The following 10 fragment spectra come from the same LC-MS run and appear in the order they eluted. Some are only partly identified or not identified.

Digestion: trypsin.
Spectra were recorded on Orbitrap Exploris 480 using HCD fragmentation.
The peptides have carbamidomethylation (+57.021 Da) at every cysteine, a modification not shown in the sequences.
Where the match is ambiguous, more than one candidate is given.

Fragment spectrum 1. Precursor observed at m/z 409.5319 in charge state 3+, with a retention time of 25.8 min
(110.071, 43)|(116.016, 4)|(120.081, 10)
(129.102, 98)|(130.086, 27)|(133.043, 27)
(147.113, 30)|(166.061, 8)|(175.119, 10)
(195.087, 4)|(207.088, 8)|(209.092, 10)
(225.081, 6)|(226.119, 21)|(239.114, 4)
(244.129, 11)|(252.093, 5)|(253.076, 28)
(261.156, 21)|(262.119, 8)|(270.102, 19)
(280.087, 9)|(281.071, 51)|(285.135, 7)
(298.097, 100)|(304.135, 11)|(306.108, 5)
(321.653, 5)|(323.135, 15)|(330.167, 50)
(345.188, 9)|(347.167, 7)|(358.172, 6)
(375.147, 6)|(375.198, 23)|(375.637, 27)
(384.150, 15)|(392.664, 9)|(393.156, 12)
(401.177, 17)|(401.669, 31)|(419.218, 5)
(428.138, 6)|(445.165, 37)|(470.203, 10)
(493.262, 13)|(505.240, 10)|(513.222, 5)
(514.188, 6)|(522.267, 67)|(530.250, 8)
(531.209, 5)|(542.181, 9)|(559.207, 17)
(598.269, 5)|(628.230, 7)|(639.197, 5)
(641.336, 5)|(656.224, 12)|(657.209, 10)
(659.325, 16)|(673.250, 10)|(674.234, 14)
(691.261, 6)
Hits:
* RMNQVNHGDR [0.70]
* none of these [0.30]
Precursor neutral mass: 1225.574 Da
What each peak is: 175.119: y1 | 347.167: y3 | 598.269: y5 | 530.250: b4 | 513.222: b4-NH3 | 110.071: imm(H)

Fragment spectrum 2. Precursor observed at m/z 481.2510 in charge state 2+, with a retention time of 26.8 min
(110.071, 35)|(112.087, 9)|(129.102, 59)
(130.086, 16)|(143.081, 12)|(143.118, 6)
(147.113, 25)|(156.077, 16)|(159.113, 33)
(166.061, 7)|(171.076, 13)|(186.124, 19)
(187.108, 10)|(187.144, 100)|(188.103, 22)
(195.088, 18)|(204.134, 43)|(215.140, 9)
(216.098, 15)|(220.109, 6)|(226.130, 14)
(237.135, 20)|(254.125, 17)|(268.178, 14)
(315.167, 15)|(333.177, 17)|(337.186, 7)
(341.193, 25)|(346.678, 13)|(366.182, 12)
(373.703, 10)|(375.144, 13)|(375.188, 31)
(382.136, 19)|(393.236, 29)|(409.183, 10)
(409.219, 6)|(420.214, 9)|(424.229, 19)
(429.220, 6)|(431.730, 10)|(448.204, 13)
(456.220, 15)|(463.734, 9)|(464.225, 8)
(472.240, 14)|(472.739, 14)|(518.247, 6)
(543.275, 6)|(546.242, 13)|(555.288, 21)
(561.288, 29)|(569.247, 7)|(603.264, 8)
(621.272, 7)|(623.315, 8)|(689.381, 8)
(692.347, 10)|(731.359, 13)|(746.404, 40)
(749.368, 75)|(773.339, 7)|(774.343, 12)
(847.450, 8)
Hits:
* NTGKLDEGK [0.99]
Precursor neutral mass: 960.487 Da
Stretches of unproven order: none
What each peak is: 147.113: y1 | 204.134: y2 | 333.177: y3 | 448.204: y4 | 561.288: y5 | 689.381: y6 | 746.404: y7 | 373.703: y7++ | 847.450: y8 | 424.229: y8++ | 216.098: b2 | 315.167: b6++ | 129.102: y1-H2O | 130.086: y1-NH3 | 186.124: y2-H2O | 187.108: y2-NH3 | 543.275: y5-H2O | 188.103: a2 | 472.240: precursor-H2O++ | 472.739: precursor-NH3++

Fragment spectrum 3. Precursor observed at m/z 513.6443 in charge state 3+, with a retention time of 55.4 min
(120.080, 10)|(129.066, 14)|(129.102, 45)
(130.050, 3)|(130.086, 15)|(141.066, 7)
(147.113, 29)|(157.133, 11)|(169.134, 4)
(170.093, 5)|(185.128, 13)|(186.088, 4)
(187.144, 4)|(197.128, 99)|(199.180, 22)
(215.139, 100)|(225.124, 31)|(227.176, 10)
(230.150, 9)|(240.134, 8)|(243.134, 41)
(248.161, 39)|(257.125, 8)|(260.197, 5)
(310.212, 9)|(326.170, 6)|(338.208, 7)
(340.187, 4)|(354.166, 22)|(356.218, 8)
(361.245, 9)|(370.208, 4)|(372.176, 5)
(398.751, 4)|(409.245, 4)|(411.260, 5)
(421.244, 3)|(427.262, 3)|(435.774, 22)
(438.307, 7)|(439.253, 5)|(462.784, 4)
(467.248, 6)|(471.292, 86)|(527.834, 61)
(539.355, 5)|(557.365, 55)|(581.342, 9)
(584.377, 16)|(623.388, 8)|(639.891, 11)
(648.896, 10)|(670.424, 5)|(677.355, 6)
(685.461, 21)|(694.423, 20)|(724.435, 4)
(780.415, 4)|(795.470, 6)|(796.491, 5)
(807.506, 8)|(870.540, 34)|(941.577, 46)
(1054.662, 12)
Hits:
* ELEIIAGQKPVITK [0.99]
Precursor neutral mass: 1537.911 Da
Stretches of unproven order: E1-L2, G7-Q8, P10-V11
What each peak is: 147.113: y1 | 248.161: y2 | 361.245: y3 | 557.365: y5 | 685.461: y6 | 870.540: y8 | 435.774: y8++ | 941.577: y9 | 471.292: y9++ | 1054.662: y10 | 527.834: y10++ | 584.377: y11++ | 648.896: y12++ | 243.134: b2 | 372.176: b3 | 129.102: y1-H2O | 130.086: y1-NH3 | 230.150: y2-H2O | 539.355: y5-H2O | 796.491: y7-NH3 | 398.751: y7-NH3++ | 427.262: y8-NH3++ | 639.891: y12-H2O++ | 225.124: b2-H2O | 354.166: b3-H2O | 467.248: b4-H2O | 215.139: a2 | 129.066: int. AG | 157.133: int. IA-CO | 169.134: int. PV-CO | 185.128: int. IA | 186.088: int. GQ | 197.128: int. PV | 199.180: int. II-CO | 227.176: int. II | 257.125: int. AGQ | 310.212: int. PVI | 338.208: int. LEI-H2O | 356.218: int. LEI | 370.208: int. IAGQ | 411.260: int. PVIT | 438.307: int. KPVI

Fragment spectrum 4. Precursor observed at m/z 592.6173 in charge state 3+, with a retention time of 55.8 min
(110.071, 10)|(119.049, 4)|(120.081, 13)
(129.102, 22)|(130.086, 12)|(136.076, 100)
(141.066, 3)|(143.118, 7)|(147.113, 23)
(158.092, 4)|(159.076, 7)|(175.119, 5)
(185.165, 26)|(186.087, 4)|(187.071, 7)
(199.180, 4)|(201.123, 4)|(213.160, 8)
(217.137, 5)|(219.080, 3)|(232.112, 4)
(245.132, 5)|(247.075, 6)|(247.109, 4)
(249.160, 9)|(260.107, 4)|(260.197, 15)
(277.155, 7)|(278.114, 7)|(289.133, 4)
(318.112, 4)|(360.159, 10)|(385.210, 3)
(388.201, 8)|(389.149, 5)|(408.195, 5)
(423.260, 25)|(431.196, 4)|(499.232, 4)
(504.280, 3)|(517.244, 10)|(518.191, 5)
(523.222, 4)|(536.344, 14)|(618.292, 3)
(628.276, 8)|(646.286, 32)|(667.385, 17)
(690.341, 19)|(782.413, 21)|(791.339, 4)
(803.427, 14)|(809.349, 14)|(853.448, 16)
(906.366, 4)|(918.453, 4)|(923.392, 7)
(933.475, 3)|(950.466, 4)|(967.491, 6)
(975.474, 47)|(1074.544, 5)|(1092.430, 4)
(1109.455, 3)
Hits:
* KCVEEYNADMIYLK [0.99]
Precursor neutral mass: 1774.830 Da
Stretches of unproven order: K1-C2
What each peak is: 147.113: y1 | 260.197: y2 | 423.260: y3 | 536.344: y4 | 667.385: y5 | 782.413: y6 | 853.448: y7 | 967.491: y8 | 289.133: b2 | 388.201: b3 | 517.244: b4 | 646.286: b5 | 809.349: b6 | 923.392: b7 | 1109.455: b9 | 129.102: y1-H2O | 130.086: y1-NH3 | 950.466: y8-NH3 | 499.232: b4-H2O | 628.276: b5-H2O | 791.339: b6-H2O | 906.366: b7-NH3 | 1092.430: b9-NH3 | 618.292: a5 | 158.092: int. NA-CO | 159.076: int. AD-CO | 186.087: int. NA | 187.071: int. AD | 217.137: int. MI-CO | 219.080: int. DM-CO | 232.112: int. CV-CO | 245.132: int. MI | 247.075: int. DM | 249.160: int. IY-CO | 260.107: int. CV | 277.155: int. IY | 278.114: int. YN | 318.112: int. ADM | 360.159: int. DMI | 389.149: int. CVE | 408.195: int. MIY | 431.196: int. ADMI | 518.191: int. CVEE | 523.222: int. DMIY | 136.076: imm(Y)

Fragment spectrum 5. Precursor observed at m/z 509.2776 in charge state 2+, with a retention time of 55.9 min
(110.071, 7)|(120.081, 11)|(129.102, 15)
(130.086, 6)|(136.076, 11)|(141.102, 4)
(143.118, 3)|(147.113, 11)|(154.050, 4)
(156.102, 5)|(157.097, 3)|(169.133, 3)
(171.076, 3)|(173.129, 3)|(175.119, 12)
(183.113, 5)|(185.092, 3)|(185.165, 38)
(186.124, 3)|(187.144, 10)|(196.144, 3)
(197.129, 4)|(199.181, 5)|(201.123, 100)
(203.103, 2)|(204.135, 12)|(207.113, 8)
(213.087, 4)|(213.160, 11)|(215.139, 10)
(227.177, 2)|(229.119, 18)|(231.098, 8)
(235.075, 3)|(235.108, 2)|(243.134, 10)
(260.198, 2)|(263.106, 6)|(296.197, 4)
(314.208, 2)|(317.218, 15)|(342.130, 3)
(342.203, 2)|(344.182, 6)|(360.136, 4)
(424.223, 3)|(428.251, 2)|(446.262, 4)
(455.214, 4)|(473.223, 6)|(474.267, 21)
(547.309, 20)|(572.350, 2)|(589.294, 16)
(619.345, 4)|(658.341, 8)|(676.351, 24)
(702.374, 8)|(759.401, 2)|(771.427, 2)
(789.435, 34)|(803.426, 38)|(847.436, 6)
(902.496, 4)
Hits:
* DIIETELGK [0.99]
Precursor neutral mass: 1016.541 Da
Stretches of unproven order: D1-I2
What each peak is: 147.113: y1 | 204.135: y2 | 317.218: y3 | 446.262: y4 | 547.309: y5 | 676.351: y6 | 789.435: y7 | 229.119: b2 | 342.203: b3 | 129.102: y1-H2O | 130.086: y1-NH3 | 186.124: y2-H2O | 428.251: y4-H2O | 658.341: y6-H2O | 771.427: y7-H2O | 201.123: a2 | 314.208: a3 | 199.181: int. II-CO | 203.103: int. ET-CO | 213.087: int. ET-H2O | 215.139: int. IE-CO | 227.177: int. II | 231.098: int. ET | 243.134: int. IE | 344.182: int. IET | 473.223: int. IETE

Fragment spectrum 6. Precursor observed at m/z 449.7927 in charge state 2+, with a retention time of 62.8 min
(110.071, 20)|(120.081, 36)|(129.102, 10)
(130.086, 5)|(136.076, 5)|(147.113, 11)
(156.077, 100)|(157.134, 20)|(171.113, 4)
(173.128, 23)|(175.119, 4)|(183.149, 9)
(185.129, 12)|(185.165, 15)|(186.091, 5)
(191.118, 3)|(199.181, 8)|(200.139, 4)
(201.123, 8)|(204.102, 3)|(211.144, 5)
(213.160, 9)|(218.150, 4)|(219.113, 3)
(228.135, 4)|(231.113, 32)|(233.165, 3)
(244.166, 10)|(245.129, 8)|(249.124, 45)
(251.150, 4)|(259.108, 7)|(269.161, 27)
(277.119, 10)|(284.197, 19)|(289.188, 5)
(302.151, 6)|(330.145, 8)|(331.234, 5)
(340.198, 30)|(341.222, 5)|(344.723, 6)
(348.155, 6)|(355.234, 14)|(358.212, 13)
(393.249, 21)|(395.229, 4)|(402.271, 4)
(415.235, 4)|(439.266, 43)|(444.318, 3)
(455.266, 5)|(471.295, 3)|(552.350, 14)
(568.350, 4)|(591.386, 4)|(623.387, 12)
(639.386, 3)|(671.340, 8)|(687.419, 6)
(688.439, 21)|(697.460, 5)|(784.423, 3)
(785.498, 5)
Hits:
* IPPFIIAK [0.99]
Precursor neutral mass: 897.571 Da
Stretches of unproven order: none
What each peak is: 147.113: y1 | 218.150: y2 | 331.234: y3 | 444.318: y4 | 591.386: y5 | 688.439: y6 | 344.723: y6++ | 785.498: y7 | 393.249: y7++ | 211.144: b2 | 455.266: b4 | 568.350: b5 | 129.102: y1-H2O | 130.086: y1-NH3 | 200.139: y2-H2O | 201.123: y2-NH3 | 183.149: a2 | 120.081: imm(F)

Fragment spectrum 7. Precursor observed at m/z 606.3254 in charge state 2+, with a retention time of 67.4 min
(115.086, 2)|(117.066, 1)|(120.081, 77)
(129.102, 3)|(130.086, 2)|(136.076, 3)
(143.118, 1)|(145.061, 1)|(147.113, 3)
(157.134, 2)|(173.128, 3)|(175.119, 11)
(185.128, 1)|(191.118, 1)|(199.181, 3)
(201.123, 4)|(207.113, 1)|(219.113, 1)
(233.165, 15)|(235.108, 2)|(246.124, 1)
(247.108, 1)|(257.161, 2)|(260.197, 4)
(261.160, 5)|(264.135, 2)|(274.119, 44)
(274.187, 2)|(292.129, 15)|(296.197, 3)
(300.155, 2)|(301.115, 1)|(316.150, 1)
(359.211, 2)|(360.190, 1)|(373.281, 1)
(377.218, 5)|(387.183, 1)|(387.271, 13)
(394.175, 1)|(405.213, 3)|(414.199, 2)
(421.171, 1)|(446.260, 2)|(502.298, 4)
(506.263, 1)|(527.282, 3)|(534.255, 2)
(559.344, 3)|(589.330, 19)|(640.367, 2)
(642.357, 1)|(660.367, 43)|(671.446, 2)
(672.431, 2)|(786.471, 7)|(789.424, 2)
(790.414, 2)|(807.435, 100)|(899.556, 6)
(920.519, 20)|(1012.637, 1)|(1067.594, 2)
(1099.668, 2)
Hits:
* GSFIFASDLVR [0.99]
Precursor neutral mass: 1210.636 Da
Stretches of unproven order: G1-S2
What each peak is: 175.119: y1 | 274.187: y2 | 387.271: y3 | 502.298: y4 | 589.330: y5 | 660.367: y6 | 807.435: y7 | 920.519: y8 | 1067.594: y9 | 145.061: b2 | 292.129: b3 | 405.213: b4 | 257.161: y2-NH3 | 642.357: y6-H2O | 789.424: y7-H2O | 790.414: y7-NH3 | 274.119: b3-H2O | 117.066: a2 | 264.135: a3 | 377.218: a4 | 191.118: int. FA-CO | 207.113: int. SF-CO | 219.113: int. FA | 233.165: int. FI-CO | 235.108: int. SF | 261.160: int. FI | 316.150: int. SDL | 421.171: int. FASD | 120.081: imm(F)

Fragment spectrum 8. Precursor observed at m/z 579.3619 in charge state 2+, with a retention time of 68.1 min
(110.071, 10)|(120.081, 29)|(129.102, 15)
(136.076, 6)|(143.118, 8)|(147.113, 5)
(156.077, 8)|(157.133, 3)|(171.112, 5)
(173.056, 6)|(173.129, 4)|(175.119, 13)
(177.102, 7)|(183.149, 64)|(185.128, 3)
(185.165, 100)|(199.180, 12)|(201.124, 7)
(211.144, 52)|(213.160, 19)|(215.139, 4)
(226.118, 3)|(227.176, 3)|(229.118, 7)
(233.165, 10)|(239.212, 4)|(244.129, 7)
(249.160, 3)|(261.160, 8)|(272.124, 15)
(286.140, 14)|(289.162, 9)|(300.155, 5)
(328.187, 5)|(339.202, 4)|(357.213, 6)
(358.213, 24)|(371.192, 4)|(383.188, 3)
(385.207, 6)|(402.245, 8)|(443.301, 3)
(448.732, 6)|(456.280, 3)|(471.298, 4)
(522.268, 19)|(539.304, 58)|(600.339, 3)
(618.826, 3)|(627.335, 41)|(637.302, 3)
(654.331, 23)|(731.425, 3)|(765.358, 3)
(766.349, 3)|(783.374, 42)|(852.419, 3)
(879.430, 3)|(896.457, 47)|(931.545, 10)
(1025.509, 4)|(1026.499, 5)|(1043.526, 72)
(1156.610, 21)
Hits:
* IISIETLAGIK [0.90]
Precursor neutral mass: 1156.709 Da
Stretches of unproven order: S3-I4, E5-I10
What each peak is: 147.113: y1 | 731.425: y7 | 931.545: y9 | 227.176: b2 | 129.102: y1-H2O | 357.213: y7-H2O++ | 199.180: a2
Looks chimeric with: VIDGVPLFLEDHLNR (3+), giving 175.119: y1 | 213.160: b2 | 289.162: y2 | 328.187: b3 | 385.207: b4 | 402.245: y3 | 539.304: y4 | 654.331: y5 | 783.374: y6 | 896.457: y7 | 1043.526: y8 | 1156.610: y9

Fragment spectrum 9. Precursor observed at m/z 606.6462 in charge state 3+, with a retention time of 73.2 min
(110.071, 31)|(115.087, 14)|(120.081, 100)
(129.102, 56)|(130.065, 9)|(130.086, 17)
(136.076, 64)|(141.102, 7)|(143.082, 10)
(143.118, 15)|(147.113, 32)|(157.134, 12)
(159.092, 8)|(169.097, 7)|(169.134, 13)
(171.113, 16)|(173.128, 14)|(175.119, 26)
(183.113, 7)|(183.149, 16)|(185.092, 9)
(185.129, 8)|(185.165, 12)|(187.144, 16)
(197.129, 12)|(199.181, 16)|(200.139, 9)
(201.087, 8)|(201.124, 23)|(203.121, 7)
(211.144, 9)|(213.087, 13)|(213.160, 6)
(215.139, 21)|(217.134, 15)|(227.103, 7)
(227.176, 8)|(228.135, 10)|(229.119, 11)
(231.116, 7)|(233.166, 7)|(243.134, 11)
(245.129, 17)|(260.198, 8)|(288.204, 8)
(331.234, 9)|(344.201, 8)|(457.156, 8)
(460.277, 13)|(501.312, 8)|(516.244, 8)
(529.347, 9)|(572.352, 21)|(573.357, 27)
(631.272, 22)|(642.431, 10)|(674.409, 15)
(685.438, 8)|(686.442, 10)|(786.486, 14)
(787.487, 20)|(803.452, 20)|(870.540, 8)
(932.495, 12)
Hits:
* AAPFVGDDLEETIEALK [0.99]
Precursor neutral mass: 1816.917 Da
Stretches of unproven order: P3-L9
What each peak is: 147.113: y1 | 260.198: y2 | 331.234: y3 | 460.277: y4 | 573.357: y5 | 674.409: y6 | 803.452: y7 | 932.495: y8 | 143.082: b2 | 129.102: y1-H2O | 130.086: y1-NH3 | 115.087: a2 | 516.244: int. PFVGD | 631.272: int. PFVGDD | 120.081: imm(F)

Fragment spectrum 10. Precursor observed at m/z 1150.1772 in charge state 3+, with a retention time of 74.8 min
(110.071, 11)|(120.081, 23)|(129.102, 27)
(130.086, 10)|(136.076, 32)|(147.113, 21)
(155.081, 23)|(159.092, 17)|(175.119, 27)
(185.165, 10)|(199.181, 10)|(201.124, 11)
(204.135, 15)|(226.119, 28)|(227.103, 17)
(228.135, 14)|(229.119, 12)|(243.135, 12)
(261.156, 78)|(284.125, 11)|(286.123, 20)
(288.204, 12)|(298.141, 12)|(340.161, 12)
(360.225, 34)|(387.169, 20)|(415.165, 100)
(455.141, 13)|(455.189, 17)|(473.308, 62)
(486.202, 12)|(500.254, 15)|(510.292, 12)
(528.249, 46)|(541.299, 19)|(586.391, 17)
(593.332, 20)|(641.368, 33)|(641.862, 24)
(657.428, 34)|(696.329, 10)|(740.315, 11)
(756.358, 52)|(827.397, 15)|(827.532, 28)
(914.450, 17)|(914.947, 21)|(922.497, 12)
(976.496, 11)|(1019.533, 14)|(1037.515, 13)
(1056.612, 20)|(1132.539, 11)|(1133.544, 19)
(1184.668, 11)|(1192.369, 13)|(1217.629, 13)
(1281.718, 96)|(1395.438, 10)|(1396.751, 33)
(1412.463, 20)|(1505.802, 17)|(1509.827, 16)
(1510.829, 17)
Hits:
* CMYCGNCYTMAPGMEIIDPQNDGIAILVGGK [0.99]
Precursor neutral mass: 3447.510 Da
Stretches of unproven order: C1-Y3, C4-A11, P12-I16, N21-D22, G23-I24
What each peak is: 147.113: y1 | 204.135: y2 | 261.156: y3 | 360.225: y4 | 473.308: y5 | 586.391: y6 | 657.428: y7 | 827.532: y9 | 1056.612: y11 | 1184.668: y12 | 1281.718: y13 | 641.368: y13++ | 1396.751: y14 | 1509.827: y15 | 455.141: b3 | 1412.463: b11 | 129.102: y1-H2O | 130.086: y1-NH3 | 1192.369: b9-H2O | 1395.438: b11-NH3 | 155.081: int. PG | 201.124: int. ID-CO | 226.119: int. PQ | 229.119: int. ID | 243.135: int. EI | 286.123: int. PGM | 340.161: int. PQN | 415.165: int. PGME | 455.189: int. DPQN | 528.249: int. PGMEI | 136.076: imm(Y) | 1510.829: y15 isotope